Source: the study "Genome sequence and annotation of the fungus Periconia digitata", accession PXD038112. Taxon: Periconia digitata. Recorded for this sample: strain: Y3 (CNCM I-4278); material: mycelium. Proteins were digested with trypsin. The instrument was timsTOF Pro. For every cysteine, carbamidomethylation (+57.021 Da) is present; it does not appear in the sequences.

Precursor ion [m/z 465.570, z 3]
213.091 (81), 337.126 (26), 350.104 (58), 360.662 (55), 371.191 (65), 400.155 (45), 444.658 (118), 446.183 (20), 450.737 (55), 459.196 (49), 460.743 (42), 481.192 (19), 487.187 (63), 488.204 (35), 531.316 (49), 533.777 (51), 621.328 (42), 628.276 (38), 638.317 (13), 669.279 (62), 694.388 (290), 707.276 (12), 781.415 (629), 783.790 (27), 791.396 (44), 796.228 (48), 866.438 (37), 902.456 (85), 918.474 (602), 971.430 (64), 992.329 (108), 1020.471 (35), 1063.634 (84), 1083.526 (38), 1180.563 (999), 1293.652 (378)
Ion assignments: {"450.737": "y_8-18(2+)", "487.187": "DFHS internal", "531.316": "y_5", "638.317": "y_11-18(2+)", "694.388": "y_6", "781.415": "y_7", "918.474": "y_8", "1020.471": "b_9", "1180.563": "y_10", "1293.652": "y_11"}
Proposed peptide: TIDFHSYGVTVR
How sure: confident, 99%
PTMs: none
Theoretical neutral mass: 1393.6990 Da
Matched intensity: 70%
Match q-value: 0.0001
Taxon: Periconia digitata
Order not shown by the fragments: D3-F4, G8-V9, T10-R12